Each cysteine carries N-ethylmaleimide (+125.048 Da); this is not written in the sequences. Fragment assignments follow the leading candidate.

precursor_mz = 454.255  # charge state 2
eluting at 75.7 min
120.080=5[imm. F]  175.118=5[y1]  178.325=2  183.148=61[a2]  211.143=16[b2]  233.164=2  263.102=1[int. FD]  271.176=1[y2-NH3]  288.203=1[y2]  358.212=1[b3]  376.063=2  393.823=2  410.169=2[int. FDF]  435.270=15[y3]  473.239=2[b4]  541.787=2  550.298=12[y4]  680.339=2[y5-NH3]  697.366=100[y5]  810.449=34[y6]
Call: PLFDFLR [0.95] or PIFDFIR [0.05]
These differ only by I and L, which have the same mass.
Modifications: none
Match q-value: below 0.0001
Precursor neutral mass: 906.495 Da
Order taken from the database: none

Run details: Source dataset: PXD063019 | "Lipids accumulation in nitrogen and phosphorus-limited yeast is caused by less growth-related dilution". The study's record names Yarrowia lipolytica and Rhodotorula toruloides. The sample: strain: IFO0880; material: cells; method: label-free data-dependent acquisition, Orbitrap Fusion Lumos. The digesting enzyme was trypsin. Tandem mass spectra were obtained by HCD.